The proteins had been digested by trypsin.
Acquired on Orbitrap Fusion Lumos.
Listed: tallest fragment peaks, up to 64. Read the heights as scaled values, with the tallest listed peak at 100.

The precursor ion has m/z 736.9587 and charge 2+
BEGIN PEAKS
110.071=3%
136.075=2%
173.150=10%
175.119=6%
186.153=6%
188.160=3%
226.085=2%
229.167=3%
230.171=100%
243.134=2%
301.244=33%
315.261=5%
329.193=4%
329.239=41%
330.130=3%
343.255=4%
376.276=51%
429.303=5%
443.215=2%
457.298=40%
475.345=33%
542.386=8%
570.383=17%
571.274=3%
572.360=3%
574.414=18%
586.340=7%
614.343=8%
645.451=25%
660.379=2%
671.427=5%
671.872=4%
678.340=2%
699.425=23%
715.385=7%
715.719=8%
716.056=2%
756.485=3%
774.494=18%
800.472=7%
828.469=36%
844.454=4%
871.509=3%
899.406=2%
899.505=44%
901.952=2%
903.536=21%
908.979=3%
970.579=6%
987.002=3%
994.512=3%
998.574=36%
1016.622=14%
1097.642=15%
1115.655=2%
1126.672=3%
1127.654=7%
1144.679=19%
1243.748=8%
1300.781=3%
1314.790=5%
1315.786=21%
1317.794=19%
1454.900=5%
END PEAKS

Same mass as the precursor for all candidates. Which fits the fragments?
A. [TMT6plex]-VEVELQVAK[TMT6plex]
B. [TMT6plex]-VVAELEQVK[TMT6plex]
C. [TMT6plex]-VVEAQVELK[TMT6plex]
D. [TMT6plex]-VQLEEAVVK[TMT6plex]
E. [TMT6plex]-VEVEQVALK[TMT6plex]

Answer: D
Matched b and y ions per candidate: 4 for A, 6 for B, 4 for C, 16 for D and 4 for E.

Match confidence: firm, 99%
Peak identities: 230.17 = whole tag, 243.13 = int. LE, 301.24 = a1, 329.24 = b1, 330.13 = int. EEA, 376.28 = y1, 429.30 = a2, 443.22 = int. LEEA, 457.30 = b2, 475.35 = y2, 542.39 = a3, 570.38 = b3, 574.41 = y3, 645.45 = y4, 671.43 = a4, 699.43 = b4, 756.49 = y5-H2O, 774.49 = y5, 800.47 = a5, 828.47 = b5, 871.51 = a6, 899.51 = b6, 903.54 = y6, 970.58 = a7, 998.57 = b7, 1016.62 = y7, 1097.64 = b8, 1126.67 = y8-H2O, 1127.65 = y8-NH3, 1144.68 = y8